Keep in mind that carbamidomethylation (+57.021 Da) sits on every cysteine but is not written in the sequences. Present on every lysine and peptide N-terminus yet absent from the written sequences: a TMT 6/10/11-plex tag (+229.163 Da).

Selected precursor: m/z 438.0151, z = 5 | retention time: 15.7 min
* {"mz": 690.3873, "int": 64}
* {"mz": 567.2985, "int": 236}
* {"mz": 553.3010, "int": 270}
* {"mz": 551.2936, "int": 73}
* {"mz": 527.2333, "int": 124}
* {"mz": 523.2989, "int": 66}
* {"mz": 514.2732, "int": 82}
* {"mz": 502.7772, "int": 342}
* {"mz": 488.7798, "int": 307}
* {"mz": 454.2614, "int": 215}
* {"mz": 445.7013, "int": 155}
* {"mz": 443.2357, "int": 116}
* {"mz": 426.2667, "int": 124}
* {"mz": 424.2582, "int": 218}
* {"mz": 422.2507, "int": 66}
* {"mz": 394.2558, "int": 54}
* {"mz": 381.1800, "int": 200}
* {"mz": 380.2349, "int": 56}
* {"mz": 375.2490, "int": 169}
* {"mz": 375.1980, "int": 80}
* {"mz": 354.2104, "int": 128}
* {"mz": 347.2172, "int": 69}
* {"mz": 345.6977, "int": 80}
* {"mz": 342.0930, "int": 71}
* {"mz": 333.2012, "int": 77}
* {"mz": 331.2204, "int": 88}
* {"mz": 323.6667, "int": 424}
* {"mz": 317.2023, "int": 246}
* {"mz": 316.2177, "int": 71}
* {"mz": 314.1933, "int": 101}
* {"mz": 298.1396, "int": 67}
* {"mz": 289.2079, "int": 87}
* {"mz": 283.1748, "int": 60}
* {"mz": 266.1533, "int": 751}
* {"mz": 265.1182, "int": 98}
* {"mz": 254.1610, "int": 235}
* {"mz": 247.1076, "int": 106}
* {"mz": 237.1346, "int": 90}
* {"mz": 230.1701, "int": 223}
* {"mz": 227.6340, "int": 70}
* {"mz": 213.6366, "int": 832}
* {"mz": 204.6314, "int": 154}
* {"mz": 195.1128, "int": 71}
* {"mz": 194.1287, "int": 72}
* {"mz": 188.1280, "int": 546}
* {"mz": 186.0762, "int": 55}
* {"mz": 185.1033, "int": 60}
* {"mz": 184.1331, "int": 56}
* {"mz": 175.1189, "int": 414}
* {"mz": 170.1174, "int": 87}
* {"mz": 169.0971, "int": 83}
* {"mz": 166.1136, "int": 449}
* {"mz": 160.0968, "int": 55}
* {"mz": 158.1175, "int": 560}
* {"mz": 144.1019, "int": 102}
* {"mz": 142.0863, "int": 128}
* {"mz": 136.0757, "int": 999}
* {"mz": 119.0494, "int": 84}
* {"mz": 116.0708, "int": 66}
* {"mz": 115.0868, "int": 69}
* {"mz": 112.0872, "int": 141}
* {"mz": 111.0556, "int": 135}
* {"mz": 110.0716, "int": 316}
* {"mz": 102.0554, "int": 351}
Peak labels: 175.1189 -> y1 +R, 331.2204 -> y2 +R, 166.1136 -> y2++, 266.1533 -> y4++ +AE, 323.6667 -> y5++ +D, 381.1800 -> y6++ +D, 445.7013 -> y7++ +E, 527.2333 -> y8++ +Y, 317.2023 -> b1 +S, 454.2614 -> b2 +H, 227.6340 -> b2++, 354.2104 -> b4++ +PR, 502.7772 -> b7++ +PAE, 567.2985 -> b8++ +E, 314.1933 -> y2-NH3, 443.2357 -> y3-NH3, 514.2732 -> y4-NH3, 690.3873 -> b4-NH3, 345.6977 -> b4-NH3++, 289.2079 -> a1, 426.2667 -> a2, 169.0971 -> internal-PA, 254.1610 -> internal-PR, 298.1396 -> internal-PAE, 422.2507 -> internal-PRPA, 551.2936 -> internal-PRPAE, 102.0554 -> imm. E, 110.0716 -> imm. H, 112.0872 -> imm. R-NH3, 136.0757 -> imm. Y, 230.1701 -> whole tag
Ranked matches:
1. SHPRPAEEYEDDAERR (99%)
Monoisotopic mass: 2185.0351 Da | Share of listed intensity explained: 59% | Protein: Titin (Ttn, A2ASS6) | Protein positions: 34081-34096 | Taxon: Mus musculus

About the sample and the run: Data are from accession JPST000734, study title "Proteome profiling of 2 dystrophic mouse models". The sample analysed here came from Mus musculus. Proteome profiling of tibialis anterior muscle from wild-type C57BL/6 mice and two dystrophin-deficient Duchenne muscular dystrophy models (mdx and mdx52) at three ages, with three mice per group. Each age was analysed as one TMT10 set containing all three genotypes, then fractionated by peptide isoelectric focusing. Experimental condition: strain: C57BL/6 background; material: tibialis anterior muscle; health: mixed: healthy and Duchenne muscular dystrophy models; multiplexed genotypes: wild type, mdx, mdx52 (3 mice each); fraction: IEF fraction 68. The peptides result from digestion with trypsin. Spectra were recorded on Q Exactive using HCD fragmentation.